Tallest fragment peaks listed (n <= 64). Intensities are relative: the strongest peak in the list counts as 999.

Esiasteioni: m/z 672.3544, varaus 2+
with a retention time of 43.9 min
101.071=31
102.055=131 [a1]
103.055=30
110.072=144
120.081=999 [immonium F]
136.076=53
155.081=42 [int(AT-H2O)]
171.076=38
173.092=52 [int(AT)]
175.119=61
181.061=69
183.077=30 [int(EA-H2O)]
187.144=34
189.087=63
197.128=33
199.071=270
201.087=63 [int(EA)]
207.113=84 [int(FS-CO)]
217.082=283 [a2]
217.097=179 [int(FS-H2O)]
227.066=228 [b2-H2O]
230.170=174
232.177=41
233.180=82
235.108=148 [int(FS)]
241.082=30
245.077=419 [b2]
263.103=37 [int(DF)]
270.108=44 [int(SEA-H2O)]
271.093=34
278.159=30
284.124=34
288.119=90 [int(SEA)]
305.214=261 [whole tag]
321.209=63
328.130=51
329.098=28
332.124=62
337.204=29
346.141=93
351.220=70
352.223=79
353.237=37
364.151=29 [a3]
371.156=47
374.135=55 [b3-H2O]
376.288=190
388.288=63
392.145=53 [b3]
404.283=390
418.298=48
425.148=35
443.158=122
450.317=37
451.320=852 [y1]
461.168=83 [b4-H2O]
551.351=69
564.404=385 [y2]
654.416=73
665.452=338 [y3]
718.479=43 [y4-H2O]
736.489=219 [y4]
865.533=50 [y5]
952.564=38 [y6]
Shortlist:
1) EDFSEATLK(tmtpro), secure, 99%
Elemental formula: C53[13C]7H95N11[15N]2O21; Explained intensity: 65%; Protein match: Quinone oxidoreductase PIG3 (TP53I3, Q53FA7); Taxon: Homo sapiens; Observed mass: 1342.694 Da

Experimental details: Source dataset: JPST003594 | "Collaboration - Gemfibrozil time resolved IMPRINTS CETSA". Taxon: Homo sapiens. Sample conditions: strain: PC3; fraction: 18. Digested with trypsin. Data were collected with HCD fragmentation on Q Exactive.